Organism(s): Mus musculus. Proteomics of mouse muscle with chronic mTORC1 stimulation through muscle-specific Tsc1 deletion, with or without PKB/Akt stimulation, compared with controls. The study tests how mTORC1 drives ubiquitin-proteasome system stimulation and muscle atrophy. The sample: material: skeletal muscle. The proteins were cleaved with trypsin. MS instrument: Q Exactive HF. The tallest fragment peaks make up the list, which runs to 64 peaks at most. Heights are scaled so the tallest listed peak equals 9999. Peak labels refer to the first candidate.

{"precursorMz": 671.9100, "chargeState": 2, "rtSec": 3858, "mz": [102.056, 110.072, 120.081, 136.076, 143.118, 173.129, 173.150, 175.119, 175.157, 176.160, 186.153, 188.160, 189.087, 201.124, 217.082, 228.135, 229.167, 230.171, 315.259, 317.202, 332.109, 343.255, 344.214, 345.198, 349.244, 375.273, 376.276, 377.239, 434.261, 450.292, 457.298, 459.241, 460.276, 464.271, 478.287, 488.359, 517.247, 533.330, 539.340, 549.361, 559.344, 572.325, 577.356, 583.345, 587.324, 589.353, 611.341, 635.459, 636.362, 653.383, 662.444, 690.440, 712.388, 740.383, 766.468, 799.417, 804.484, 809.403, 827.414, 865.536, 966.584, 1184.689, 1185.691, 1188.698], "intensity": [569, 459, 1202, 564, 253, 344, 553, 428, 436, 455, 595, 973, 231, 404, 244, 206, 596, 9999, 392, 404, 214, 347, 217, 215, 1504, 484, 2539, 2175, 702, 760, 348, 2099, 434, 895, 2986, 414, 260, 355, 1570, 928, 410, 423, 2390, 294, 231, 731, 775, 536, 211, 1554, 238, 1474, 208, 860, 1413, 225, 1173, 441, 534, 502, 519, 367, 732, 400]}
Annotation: 120.081 immonium F | 136.076 immonium Y | 173.129 internal TV-CO | 201.124 internal TV | 228.135 internal LN | 230.171 intact tag | 349.244 a_1 | 376.276 y_1 | 377.239 b_1 | 450.292 a_2 | 460.276 b_2-H2O | 478.287 b_2 | 539.340 y_2 | 549.361 a_3 | 559.344 b_3-H2O | 577.356 b_3 | 636.362 y_3-NH3 | 653.383 y_3 | 662.444 a_4 | 690.440 b_4 | 766.468 y_4 | 804.484 b_5 | 865.536 y_5 | 966.584 y_6
Peptide: [+229.1629]-FTVLNYK[+229.1629]
Probability: 0.99
Molecular formula: C59[13C]8H105N11[15N]2O15; Calculated mass: 1341.8062 Da; Precursor mass error: -0.6 ppm; Share of listed intensity explained: 64%; Backbone bonds with an ion: 6 of 6; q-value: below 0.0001; Protein's organism: Mus musculus; Observed mass: 1341.805 Da